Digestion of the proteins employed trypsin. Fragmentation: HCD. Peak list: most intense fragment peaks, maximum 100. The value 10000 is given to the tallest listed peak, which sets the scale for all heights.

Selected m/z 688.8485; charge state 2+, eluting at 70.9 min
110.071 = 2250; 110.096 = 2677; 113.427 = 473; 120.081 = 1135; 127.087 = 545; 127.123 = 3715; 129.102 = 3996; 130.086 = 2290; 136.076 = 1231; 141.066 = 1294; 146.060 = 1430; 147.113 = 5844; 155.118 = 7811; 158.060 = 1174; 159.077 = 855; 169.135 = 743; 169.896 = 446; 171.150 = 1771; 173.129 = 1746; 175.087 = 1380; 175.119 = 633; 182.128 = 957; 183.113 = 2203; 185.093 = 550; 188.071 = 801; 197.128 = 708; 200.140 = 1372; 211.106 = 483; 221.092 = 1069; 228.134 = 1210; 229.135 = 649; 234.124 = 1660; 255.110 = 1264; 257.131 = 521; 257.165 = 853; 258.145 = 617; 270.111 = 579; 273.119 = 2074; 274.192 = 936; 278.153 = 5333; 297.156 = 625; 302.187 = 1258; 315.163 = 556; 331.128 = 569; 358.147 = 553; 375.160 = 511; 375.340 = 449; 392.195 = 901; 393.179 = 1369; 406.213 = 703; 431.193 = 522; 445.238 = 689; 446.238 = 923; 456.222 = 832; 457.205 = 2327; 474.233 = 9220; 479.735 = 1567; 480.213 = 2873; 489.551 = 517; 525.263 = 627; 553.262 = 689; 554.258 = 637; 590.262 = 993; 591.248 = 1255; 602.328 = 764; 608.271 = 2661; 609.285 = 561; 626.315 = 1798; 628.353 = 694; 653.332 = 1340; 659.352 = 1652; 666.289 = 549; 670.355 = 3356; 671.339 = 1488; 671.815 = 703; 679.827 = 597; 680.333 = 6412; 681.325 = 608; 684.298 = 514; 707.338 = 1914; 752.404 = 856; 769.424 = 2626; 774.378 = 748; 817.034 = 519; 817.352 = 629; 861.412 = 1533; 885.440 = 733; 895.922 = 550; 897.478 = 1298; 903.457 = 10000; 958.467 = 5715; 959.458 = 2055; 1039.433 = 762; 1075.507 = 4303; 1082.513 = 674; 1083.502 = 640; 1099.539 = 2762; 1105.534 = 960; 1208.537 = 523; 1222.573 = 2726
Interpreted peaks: 147.113 (y1 +K) | 278.153 (y2 +M) | 393.179 (y3 +D) | 480.213 (y4 +S) | 608.271 (y5 +Q) | 707.338 (y6 +V) | 903.457 (y8 +PV) | 1075.507 (y10 +GD) | 1222.573 (y11 +F) | 155.118 (b1 +[Delta:H(2)C(2)]-K) | 302.187 (b2 +F) | 474.233 (b4 +GD) | 670.355 (b6 +PV) | 769.424 (b7 +V) | 897.478 (b8 +Q) | 1099.539 (b10 +SD) | 129.102 (y1-H2O) | 130.086 (y1-NH3) | 590.262 (y5-H2O) | 591.248 (y5-NH3) | 885.440 (y8-H2O) | 456.222 (b4-H2O) | 457.205 (b4-NH3) | 554.258 (b5-NH3) | 653.332 (b6-NH3) | 752.404 (b7-NH3) | 1082.513 (b10-NH3) | 127.123 (a1) | 274.192 (a2) | 446.238 (a4) | 680.333 (precursor-NH3++) | 169.135 (internal-PV-CO) | 197.128 (internal-PV) | 200.140 (internal-VQ-CO) | 228.134 (internal-VQ) | 626.315 (internal-PVVQSD) | 120.081 (imm F)
Assignment: [Delta:H(2)C(2)]-KFGDPVVQSDMK 0.90
PTMs: an acetaldehyde adduct on the N-terminus; Calculated monoisotopic mass: 1375.6806 Da; Precursor mass error: +1.4 ppm; Share of listed intensity explained: 61%; Bonds covered: 9 of 11; Neutral mass: 1375.682 Da; Residues whose order the peaks leave open: G3-D4, P5-V6